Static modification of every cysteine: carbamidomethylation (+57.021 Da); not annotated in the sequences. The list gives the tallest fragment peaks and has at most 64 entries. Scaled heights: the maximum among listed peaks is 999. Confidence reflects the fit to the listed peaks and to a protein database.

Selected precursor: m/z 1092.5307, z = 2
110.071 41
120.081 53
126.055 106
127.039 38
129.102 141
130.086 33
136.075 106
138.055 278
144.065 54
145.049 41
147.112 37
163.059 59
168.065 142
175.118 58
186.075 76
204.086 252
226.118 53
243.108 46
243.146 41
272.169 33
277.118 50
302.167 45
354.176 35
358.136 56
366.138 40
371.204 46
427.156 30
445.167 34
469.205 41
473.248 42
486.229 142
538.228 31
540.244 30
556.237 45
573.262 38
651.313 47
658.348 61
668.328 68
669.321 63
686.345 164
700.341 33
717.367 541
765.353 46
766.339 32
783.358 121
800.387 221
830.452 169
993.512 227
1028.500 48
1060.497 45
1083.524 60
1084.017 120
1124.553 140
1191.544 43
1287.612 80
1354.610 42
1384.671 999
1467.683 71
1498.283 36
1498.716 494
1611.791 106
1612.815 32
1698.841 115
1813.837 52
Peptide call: KNQDSINPYMYLPFGSGPR
ID confidence: 99%
Other candidates: -
Mass error: -0.1 ppm
Protein: Cytochrome P450 3A13 (Cyp3a13, Q64464)
Location: 422-440
Species: Mus musculus
Observed mass: 2183.047 Da
What each peak is: 175.118 = y_1, 272.169 = y_2, 473.248 = y_5, 717.367 = y_7, 830.452 = y_8, 993.512 = y_9, 1124.553 = y_10, 1287.612 = y_11, 1384.671 = y_12, 1498.716 = y_13, 1611.791 = y_14, 1698.841 = y_15, 1813.837 = y_16, 243.146 = b_2, 371.204 = b_3, 486.229 = b_4, 573.262 = b_5, 686.345 = b_6, 800.387 = b_7, 1060.497 = b_9, 1191.544 = b_10, 1354.610 = b_11, 1467.683 = b_12, 700.341 = y_7-NH3, 226.118 = b_2-NH3, 354.176 = b_3-NH3, 469.205 = b_4-NH3, 556.237 = b_5-NH3, 668.328 = b_6-H2O, 669.321 = b_6-NH3, 783.358 = b_7-NH3, 658.348 = a_6, 1083.524 = p-H2O++, 1084.017 = p-NH3++, 243.108 = int NQ, 358.136 = int NQD, 445.167 = int NQDS, 120.081 = immonium F, 136.075 = immonium Y

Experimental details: This one is from Mus musculus. Conditions of this sample: genotype: wild type; material: intestine; extract: integral membrane fraction (carbonate-extracted); time: adult. The proteins underwent trypsin digestion.